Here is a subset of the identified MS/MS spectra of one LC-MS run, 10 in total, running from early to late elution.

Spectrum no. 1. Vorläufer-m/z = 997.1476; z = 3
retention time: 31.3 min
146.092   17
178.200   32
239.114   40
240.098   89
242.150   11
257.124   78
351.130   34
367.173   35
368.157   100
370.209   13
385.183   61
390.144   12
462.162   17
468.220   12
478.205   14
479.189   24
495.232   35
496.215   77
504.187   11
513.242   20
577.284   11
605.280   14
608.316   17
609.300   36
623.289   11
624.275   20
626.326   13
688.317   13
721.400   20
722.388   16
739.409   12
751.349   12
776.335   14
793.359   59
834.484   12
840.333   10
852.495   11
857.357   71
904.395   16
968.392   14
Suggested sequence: QQQQLLIQQQQQQQQQQPQQNHM(+15.99)S (confidence 0.85)
Marked peaks:
y3 390.144
y4 504.187
y7 857.357
b2 257.124
b3 385.183
b4 513.242
b5 626.326
b6 739.409
b7 852.495
y7-CH4SO 793.359
y7-NH3 840.333
y8-NH3 968.392
b2-H2O 239.114
b2-NH3 240.098
b3-H2O 367.173
b3-NH3 368.157
b4-H2O 495.232
b4-NH3 496.215
b5-H2O 608.316
b5-NH3 609.300
b6-H2O 721.400
b6-NH3 722.388
b7-H2O 834.484
int QL 242.150
int QQL 370.209
int PQQN 468.220
int PQQNH 605.280

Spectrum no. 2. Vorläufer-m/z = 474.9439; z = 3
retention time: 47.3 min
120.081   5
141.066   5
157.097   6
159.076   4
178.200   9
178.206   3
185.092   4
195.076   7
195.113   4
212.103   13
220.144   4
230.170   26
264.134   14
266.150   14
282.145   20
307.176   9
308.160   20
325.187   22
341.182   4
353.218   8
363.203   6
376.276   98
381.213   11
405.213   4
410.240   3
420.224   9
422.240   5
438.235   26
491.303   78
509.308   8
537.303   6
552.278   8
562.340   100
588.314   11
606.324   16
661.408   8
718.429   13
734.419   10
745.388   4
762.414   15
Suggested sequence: NPLPPSVGVADK(+229.16) (confidence 0.99)
Marked peaks:
y1 376.276
y2 491.303
y3 562.340
y4 661.408
y5 718.429
b2 212.103
b3 325.187
b4 422.240
b6 606.324
b8 762.414
b2-NH3 195.076
b3-H2O 307.176
b3-NH3 308.160
b4-NH3 405.213
b6-H2O 588.314
b8-NH3 745.388
a8 734.419
int VG 157.097
int PS 185.092
int PP 195.113
int PPS-H2O 264.134
int PPS 282.145
int PSVG 341.182
int PPSV 381.213
int PPSVG 438.235
int PPSVGV 537.303
tag ion 230.170

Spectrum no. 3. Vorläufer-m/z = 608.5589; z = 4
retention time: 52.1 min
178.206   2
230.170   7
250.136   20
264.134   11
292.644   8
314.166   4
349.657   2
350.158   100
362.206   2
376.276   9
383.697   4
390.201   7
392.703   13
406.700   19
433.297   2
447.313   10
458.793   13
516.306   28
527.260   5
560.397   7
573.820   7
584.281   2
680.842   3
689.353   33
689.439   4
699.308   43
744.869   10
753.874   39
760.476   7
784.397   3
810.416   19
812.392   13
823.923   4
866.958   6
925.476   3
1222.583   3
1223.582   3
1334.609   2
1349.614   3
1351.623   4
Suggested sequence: (+229.16)-C(+57.02)HGDLLEC(+57.02)ADDRAELAK(+229.16) (confidence 0.99)
Marked peaks:
y1 376.276
y2 447.313
y3 560.397
y4 689.439
y5 760.476
y6(2+) 458.793
y7(2+) 516.306
y8(2+) 573.820
y10(2+) 689.353
y11(2+) 753.874
y12(2+) 810.416
y13(2+) 866.958
b1 390.201
b2 527.260
b2(2+) 264.134
b3 584.281
b3(2+) 292.644
b4 699.308
b4(2+) 350.158
b5 812.392
b5(2+) 406.700
b6 925.476
y10-NH3(2+) 680.842
y11-H2O(2+) 744.869
a1 362.206
a5 784.397
tag ion 230.170

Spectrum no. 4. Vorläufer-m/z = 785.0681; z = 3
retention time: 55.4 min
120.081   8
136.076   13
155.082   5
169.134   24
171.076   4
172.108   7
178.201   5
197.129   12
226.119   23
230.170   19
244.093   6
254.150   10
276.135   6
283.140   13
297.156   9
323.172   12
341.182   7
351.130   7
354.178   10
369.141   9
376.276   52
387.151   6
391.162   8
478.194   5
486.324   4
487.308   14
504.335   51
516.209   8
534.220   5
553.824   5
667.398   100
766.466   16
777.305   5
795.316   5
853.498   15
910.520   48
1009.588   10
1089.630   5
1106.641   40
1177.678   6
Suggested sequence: ESTSFQDVGPQAPVGSVYQK(+229.16) (confidence 0.99)
Marked peaks:
y1 376.276
y2 504.335
y3 667.398
y4 766.466
y5 853.498
y6 910.520
y7 1009.588
y8 1106.641
y8(2+) 553.824
y9 1177.678
b7 795.316
y2-H2O 486.324
y2-NH3 487.308
b4-H2O 387.151
b5-H2O 534.220
b7-H2O 777.305
int GP 155.082
int PV-CO 169.134
int PV 197.129
int PQ 226.119
int QD 244.093
int VGP 254.150
int FQ 276.135
int GPQ 283.140
int PQA 297.156
int PVGS 341.182
int GPQA 354.178
int FQD 391.162
int SFQD 478.194
F immonium 120.081
Y immonium 136.076
tag ion 230.170

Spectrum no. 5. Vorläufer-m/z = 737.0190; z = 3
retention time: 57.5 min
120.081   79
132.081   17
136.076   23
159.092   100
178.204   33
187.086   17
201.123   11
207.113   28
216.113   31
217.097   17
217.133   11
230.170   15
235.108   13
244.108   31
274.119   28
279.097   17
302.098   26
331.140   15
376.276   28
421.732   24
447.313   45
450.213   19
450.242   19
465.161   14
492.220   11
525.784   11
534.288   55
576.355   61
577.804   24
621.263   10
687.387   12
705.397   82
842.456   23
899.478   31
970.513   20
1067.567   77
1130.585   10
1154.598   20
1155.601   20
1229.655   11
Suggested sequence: FSGWYDADLSPAGHEEAK(+229.16) (confidence 0.99)
Marked peaks:
y1 376.276
y2 447.313
y3 576.355
y4 705.397
y5 842.456
y5(2+) 421.732
y6 899.478
y6(2+) 450.242
y7 970.513
y8 1067.567
y8(2+) 534.288
y9 1154.598
y9(2+) 577.804
b2 235.108
y4-H2O 687.387
b2-H2O 217.097
b3-H2O 274.119
a2 207.113
int LS 201.123
int GW-CO 216.113
int GW 244.108
int YD 279.097
int DAD 302.098
int SGW 331.140
int YDAD 465.161
int PAGHE 492.220
int PAGHEE 621.263
F immonium 120.081
Y immonium 136.076
W immonium 159.092
tag ion 230.170
y9 iso1 1155.601

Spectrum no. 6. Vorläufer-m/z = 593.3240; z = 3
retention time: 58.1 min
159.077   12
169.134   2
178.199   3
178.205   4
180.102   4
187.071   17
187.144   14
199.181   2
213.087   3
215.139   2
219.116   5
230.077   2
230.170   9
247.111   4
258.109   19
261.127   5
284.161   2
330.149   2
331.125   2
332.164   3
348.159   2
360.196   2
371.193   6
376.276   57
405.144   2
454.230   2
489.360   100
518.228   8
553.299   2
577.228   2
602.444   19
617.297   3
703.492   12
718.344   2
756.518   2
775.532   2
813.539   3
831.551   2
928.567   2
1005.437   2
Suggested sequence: DAALM(+15.99)VTNDGATILK(+229.16) (confidence 0.99)
Marked peaks:
y1 376.276
y2 489.360
y3 602.444
y4 703.492
y6 831.551
b2 187.071
b3 258.109
b4 371.193
b5 518.228
b6 617.297
b7 718.344
y5-H2O 756.518
y6-H2O 813.539
y7-H2O 928.567
b5-CH4SO 454.230
b6-CH4SO 553.299
a2 159.077
int TI-CO 187.144
int TI 215.139
int M(+15.99)V-CO 219.116
int ND 230.077
int M(+15.99)V 247.111
int LM(+15.99) 261.127
int M(+15.99)VT-H2O 330.149
int TND 331.125
int ALM(+15.99) 332.164
int M(+15.99)VT 348.159
int LM(+15.99)V 360.196
tag ion 230.170

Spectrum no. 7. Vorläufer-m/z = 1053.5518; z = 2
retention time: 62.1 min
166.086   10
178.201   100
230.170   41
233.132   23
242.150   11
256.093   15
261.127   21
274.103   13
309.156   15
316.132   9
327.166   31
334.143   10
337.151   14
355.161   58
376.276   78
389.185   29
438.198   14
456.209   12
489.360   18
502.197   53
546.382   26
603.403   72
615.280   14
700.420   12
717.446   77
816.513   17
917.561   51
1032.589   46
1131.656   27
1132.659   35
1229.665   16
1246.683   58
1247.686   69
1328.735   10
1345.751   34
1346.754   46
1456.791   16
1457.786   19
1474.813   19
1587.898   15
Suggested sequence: EGSVM(+15.99)LQVDVDTVNGGLK(+229.16) (confidence 0.99)
Marked peaks:
y1 376.276
y2 489.360
y3 546.382
y4 603.403
y5 717.446
y6 816.513
y7 917.561
y8 1032.589
y9 1131.656
y10 1246.683
y11 1345.751
b3 274.103
y5-NH3 700.420
y10-NH3 1229.665
y11-NH3 1328.735
y12-NH3 1456.791
b3-H2O 256.093
b4-H2O 355.161
b5-CH4SO 456.209
b5-H2O 502.197
b6-H2O 615.280
int M(+15.99)L-CO 233.132
int LQ 242.150
int M(+15.99)L 261.127
int SVM(+15.99)-H2O 316.132
int SVM(+15.99) 334.143
int M(+15.99)LQ 389.185
tag ion 230.170
y9 iso1 1132.659
y10 iso1 1247.686
y11 iso1 1346.754
y12-NH3 iso1 1457.786

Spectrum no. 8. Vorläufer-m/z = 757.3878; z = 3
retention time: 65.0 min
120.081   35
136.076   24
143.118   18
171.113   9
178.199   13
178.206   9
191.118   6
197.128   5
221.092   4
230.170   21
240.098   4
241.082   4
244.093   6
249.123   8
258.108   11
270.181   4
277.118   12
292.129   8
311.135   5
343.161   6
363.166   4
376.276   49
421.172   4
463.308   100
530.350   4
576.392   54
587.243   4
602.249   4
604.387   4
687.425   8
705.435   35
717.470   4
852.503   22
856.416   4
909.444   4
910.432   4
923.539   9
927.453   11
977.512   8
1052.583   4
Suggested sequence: GIVDQSQQAYQEAFEISK(+229.16) (confidence 0.99)
Marked peaks:
y1 376.276
y2 463.308
y3 576.392
y4 705.435
y5 852.503
y6 923.539
y7 1052.583
b2 171.113
b3 270.181
b8 856.416
b9 927.453
y4-H2O 687.425
b9-H2O 909.444
b9-NH3 910.432
a2 143.118
int QE-H2O 240.098
int DQ 244.093
int FE-CO 249.123
int QE 258.108
int FE 277.118
int YQ 292.129
int VDQ 343.161
int QAY 363.166
int YQE 421.172
F immonium 120.081
Y immonium 136.076
tag ion 230.170

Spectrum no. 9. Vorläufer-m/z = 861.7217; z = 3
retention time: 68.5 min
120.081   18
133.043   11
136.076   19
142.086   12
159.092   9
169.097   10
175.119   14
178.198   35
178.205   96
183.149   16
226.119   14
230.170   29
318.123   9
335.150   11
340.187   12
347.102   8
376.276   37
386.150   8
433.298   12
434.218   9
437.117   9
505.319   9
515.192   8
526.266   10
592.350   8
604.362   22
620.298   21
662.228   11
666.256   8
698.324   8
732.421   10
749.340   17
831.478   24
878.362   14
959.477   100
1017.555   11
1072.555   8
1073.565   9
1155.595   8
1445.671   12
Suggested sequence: C(+57.02)GETAFIAPQC(+57.02)EM(+15.99)IPIEWVC(+57.02)R (confidence 0.90)
Marked peaks:
y1 175.119
y2 335.150
y3 434.218
y4 620.298
y5 749.340
y7 959.477
y8 1072.555
b3 347.102
b6 666.256
y2-NH3 318.123
y9-CH4SO 1155.595
a1 133.043
int PIE 340.187
int PQC(+57.02) 386.150
int C(+57.02)EM(+15.99) 437.117
int PQC(+57.02)E 515.192
int PIEW 526.266
int PQC(+57.02)EM(+15.99) 662.228
F immonium 120.081
W immonium 159.092
y8 iso1 1073.565

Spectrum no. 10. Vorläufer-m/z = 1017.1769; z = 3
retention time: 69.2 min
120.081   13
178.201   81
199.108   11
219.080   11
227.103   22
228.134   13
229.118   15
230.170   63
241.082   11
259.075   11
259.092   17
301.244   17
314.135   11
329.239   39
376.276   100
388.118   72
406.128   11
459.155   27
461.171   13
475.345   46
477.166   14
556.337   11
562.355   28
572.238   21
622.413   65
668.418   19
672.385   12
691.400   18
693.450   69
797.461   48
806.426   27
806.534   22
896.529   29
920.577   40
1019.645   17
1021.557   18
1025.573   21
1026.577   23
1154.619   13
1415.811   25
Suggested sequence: (+229.16)-VPELEVEEENQVQEM(+15.99)TLDEWK(+229.16) isolated at M+1 (confidence 0.98)
Marked peaks:
y1 376.276
y2 562.355
y3 691.400
y4 806.426
b1 329.239
b4 668.418
b5 797.461
b6 896.529
b7 1025.573
b8 1154.619
a1 301.244
tag ion 230.170
b7 iso1 1026.577

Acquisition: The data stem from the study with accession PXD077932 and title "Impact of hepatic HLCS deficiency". Source species: Mus musculus. Recorded for this sample: run type: fraction series; material: liver; genotype: Hlcs floxed; time: 24 h fasted; tmt mix: eGFP-injected control and iCre-injected Hlcs liver knockout; fraction: 19. The protease here was trypsin. Mass spectrometer: Orbitrap Fusion Lumos. Fragmentation method: HCD.